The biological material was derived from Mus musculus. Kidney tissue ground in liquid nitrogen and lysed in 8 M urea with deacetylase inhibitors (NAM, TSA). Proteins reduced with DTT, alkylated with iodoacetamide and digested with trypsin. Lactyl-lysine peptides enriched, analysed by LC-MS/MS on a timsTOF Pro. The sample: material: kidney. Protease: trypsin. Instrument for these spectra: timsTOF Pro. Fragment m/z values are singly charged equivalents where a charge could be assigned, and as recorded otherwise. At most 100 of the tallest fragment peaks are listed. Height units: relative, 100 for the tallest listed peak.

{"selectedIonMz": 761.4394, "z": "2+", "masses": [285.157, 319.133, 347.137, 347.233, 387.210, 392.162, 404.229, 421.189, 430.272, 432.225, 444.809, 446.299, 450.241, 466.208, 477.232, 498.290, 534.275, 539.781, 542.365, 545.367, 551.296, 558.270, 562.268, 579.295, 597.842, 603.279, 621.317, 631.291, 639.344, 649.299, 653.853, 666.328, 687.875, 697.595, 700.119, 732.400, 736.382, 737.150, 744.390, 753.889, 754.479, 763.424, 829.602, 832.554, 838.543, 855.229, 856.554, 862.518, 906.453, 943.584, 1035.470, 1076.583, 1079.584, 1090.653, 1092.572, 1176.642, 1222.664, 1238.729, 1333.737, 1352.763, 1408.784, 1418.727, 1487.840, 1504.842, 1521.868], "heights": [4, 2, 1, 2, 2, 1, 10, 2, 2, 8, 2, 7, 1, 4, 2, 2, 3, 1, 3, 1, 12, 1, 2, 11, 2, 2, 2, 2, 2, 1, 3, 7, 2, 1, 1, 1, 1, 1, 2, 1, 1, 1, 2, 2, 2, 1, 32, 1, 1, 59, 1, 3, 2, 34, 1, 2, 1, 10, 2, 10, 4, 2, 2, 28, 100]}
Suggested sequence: LGNFFSPK(hib)VVSLK
Confidence: strong
Molecular formula: C73H116N16O19; Calculated mass: 1520.8603 Da; Matched intensity: 72%; Cleavages seen: 8 of 12; Neutral mass: 1520.864 Da; Order not shown by the fragments: G2-N3, P7-K8, S11-K13
Labelled peaks:
mz,ion
347.23,y3
446.30,y4
545.37,y5
856.55,y7
943.58,y8
1090.65,y9
1408.78,y12
285.16,b3
432.23,b4
579.30,b5
666.33,b6
1076.58,b9
838.54,y7-H2O
562.27,b5-NH3
649.30,b6-NH3
404.23,a4
551.30,a5
1521.87,precursor
466.21,int. GNFF